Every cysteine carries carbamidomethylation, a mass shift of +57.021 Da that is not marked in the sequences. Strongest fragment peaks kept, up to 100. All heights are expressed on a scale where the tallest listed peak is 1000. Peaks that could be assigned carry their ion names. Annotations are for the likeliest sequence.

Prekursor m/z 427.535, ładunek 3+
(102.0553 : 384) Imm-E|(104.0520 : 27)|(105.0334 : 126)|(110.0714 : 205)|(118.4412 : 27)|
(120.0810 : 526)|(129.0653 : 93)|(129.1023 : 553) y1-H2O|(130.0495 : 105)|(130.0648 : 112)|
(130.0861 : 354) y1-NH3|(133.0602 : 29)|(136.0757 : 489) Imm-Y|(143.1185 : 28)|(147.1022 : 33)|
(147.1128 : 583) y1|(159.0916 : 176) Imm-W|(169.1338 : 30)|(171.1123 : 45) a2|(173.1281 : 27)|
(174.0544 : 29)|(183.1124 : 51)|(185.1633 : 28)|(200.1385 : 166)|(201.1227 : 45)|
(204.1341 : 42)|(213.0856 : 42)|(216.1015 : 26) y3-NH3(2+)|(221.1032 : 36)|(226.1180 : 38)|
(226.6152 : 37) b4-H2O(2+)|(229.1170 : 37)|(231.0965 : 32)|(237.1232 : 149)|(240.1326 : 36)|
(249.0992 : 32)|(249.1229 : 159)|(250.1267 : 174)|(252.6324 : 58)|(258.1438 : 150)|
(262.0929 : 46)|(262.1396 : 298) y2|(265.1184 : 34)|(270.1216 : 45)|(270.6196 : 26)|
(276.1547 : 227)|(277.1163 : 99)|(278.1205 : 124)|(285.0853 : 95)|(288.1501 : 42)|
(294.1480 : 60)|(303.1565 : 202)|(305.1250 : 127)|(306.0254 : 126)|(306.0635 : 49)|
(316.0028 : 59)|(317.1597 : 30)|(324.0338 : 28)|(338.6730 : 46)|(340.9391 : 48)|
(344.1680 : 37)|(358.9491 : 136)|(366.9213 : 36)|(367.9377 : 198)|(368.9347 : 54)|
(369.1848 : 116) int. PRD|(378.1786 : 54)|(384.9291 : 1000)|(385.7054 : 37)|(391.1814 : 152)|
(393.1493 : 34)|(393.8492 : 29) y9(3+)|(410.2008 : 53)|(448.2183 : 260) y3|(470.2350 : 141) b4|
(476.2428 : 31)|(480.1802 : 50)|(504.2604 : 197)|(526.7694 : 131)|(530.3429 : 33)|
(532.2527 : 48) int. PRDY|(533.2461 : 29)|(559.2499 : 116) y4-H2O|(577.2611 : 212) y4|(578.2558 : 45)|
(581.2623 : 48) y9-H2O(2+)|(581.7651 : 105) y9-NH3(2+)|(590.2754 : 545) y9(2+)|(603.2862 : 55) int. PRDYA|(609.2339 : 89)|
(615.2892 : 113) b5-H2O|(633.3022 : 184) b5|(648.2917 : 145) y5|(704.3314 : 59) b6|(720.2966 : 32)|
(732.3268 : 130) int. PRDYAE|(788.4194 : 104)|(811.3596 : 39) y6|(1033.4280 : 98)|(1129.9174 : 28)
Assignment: TPRDYAEWDK
Assignment confidence: 0.99
Next best: -
Mods: none | Molecular formula: C57H81N15O19 | Order not shown by the fragments: P2-D4

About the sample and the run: Organism: Homo sapiens. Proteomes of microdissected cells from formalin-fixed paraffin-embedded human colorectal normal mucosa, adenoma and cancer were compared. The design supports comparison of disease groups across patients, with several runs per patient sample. Recorded for this sample: material: colorectal tissue, microdissected cells (FFPE); clinical group: adenoma. Enzyme used for proteolysis: trypsin. Spectra were acquired by HCD fragmentation.